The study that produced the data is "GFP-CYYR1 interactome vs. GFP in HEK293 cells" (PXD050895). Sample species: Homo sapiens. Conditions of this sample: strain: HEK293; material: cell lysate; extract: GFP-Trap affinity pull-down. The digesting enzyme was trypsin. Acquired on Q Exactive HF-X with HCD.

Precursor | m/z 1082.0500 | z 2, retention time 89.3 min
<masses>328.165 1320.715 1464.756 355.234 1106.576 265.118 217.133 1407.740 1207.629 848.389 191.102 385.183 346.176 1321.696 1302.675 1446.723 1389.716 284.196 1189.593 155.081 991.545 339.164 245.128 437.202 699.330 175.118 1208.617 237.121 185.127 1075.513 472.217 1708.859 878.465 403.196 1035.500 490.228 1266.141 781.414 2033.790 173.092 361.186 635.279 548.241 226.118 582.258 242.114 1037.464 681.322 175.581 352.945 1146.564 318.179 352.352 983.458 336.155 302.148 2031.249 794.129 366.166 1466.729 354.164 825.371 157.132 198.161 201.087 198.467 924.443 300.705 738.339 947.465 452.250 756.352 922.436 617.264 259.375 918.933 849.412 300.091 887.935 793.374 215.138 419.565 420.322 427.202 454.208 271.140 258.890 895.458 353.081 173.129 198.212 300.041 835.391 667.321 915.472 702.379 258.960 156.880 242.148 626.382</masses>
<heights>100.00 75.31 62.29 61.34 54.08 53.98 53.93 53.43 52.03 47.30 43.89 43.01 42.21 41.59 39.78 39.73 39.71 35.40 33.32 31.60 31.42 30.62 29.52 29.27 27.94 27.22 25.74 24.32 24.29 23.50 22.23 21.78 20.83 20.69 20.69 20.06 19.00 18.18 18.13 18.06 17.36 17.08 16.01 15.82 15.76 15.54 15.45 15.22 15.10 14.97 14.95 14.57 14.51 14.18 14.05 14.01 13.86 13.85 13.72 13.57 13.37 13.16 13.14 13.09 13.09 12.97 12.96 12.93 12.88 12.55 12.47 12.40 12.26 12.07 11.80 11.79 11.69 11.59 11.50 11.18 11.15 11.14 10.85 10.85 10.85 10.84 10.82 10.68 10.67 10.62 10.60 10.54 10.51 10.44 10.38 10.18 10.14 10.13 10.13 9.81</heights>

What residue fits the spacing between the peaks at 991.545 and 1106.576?
The residue mass of aspartate (D) is 115.027, which matches the gap of 115.031.

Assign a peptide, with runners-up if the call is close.
* ALVAIGTHDLDTLSGPFTYTA, probability 99%

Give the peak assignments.
328.165 is internal-PFT-H2O; 1320.715 is b13; 1464.756 is b15; 355.234 is b4; 1106.576 is b11; 1407.740 is b14; 1207.629 is b12; 848.389 is y16++; 191.102 is y2; 346.176 is internal-PFT; 1302.675 is b13-H2O; 1389.716 is b14-H2O; 284.196 is b3; 1189.593 is b12-H2O; 991.545 is b10; 437.202 is y4-H2O; 699.330 is y6; 185.127 is b2; 1708.859 is b17; 878.465 is b9; 403.196 is internal-GPFT; 781.414 is b16++; 173.092 is y2-H2O; 242.114 is internal-SGP; 681.322 is y6-H2O; 336.155 is y3-H2O; 302.148 is internal-GPF; 366.166 is internal-TYT; 354.164 is y3; 825.371 is y8-H2O; 157.132 is a2; 738.339 is y7-H2O; 756.352 is y7; 242.148 is internal-AIG; 626.382 is b7

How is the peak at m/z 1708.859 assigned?
The signal at m/z 1708.859 corresponds to b17, namely the first 17 residues (ALVAIGTHDLDTLSGPF), charge 1+.

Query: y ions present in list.
y2, y3, y6, y7 and y16.

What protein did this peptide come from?
Phenylalanine--tRNA ligase beta subunit (FARSB, Q9NSD9), residues 155 to 175.

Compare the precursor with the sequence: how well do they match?
-1.9 ppm, based on a calculated m/z of 1082.0521.